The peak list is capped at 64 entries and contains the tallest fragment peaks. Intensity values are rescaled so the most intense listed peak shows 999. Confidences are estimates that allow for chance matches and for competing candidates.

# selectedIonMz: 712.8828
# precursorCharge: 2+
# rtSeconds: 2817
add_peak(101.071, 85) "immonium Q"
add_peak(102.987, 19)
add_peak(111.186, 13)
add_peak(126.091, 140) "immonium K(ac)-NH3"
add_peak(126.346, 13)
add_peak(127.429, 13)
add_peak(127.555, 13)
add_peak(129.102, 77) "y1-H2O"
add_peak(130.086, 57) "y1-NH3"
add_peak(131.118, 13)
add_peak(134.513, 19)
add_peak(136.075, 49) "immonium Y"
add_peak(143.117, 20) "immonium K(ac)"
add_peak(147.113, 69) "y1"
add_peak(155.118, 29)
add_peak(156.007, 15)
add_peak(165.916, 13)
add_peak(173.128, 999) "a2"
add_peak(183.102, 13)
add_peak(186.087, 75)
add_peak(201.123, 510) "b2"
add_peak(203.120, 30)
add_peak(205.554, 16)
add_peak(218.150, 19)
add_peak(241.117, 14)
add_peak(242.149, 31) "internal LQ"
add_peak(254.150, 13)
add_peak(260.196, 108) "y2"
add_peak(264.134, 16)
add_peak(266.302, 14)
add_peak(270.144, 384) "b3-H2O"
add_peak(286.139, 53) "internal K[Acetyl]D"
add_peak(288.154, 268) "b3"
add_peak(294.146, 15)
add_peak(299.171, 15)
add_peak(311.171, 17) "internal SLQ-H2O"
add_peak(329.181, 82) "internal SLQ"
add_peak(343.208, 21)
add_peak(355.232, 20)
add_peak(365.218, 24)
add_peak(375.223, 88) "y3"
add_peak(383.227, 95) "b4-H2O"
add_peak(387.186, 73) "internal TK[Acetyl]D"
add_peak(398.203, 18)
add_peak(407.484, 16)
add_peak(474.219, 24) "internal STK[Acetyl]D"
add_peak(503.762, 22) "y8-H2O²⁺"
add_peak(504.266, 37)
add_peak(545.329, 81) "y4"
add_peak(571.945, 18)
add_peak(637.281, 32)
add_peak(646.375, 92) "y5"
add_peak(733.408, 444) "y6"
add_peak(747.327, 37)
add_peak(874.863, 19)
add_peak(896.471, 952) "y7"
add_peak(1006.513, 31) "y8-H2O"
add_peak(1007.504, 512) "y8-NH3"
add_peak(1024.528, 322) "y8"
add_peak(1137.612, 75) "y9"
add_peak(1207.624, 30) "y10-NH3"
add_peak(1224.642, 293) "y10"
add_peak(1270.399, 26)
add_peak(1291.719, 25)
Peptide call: SLSLQYSTK[Acetyl]DLK
Certainty: very high, 99%
Modified residues: acetylation on K9
Chemical formula: C63H105N15O22
Calculated monoisotopic mass: 1423.7559 Da
Error: -3.4 ppm
Intensity explained: 90%
Bonds covered: 10 of 11
Protein's organism: Mus musculus
Measured neutral mass: 1423.751 Da
Residues whose order the peaks leave open: S1-L2

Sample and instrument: In terms of species, the sample is from Mus musculus. Sample conditions: genotype: PABPN1 knockdown (shRNA); extract: acetyl-lysine peptide enrichment. Enzyme used for proteolysis: trypsin. Spectrometer: Q Exactive.